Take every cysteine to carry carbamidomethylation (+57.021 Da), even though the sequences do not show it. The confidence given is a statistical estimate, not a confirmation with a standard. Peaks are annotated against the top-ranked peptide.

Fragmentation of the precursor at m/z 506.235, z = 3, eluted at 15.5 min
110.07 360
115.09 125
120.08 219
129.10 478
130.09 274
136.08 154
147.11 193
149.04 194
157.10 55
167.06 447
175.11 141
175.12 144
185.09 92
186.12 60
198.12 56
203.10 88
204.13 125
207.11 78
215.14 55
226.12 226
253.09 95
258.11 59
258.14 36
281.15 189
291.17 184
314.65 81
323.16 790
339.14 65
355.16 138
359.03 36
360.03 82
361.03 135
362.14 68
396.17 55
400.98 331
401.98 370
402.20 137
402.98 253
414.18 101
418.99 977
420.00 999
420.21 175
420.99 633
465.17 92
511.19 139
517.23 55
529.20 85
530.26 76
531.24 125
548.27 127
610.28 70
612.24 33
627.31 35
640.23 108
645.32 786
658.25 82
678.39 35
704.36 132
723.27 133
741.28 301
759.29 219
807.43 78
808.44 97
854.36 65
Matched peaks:
m/z 147.11: y1
m/z 204.13: y2
m/z 291.17: y3
m/z 420.21: y4
m/z 548.27: y5
m/z 645.32: y6
m/z 323.16: y6^2
m/z 414.18: b3
m/z 529.20: b4
m/z 658.25: b5
m/z 759.29: b6
m/z 129.10: y1-18
m/z 130.09: y1-17
m/z 186.12: y2-18
m/z 402.20: y4-18
m/z 530.26: y5-18
m/z 531.24: y5-17
m/z 627.31: y6-18
m/z 314.65: y6-17^2
m/z 396.17: b3-18
m/z 511.19: b4-18
m/z 640.23: b5-18
m/z 741.28: b6-18
m/z 854.36: b7-18
m/z 355.16: PQE internal
m/z 110.07: immonium H
m/z 120.08: immonium F
Top candidate: EFHDETLPQESGK
Conf.: 99%
Lower-ranked matches: none found
Modifications: none
Chemical formula: C65H97N17O25
Calculated mass: 1515.6842 Da
Cleavages seen: 10 of 12
From protein: Phosphomethylpyrimidine synthase (thiC, B6EGV1)
Measured neutral mass: 1515.683 Da
Order not fixed by the main ion series: E1-H3

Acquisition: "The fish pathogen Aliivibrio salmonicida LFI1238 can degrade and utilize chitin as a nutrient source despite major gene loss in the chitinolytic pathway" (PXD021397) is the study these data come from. Species: Aliivibrio salmonicida LFI1238. Peptides were generated by digestion with trypsin. The fragmentation method was HCD, and the measurements were made on Q Exactive.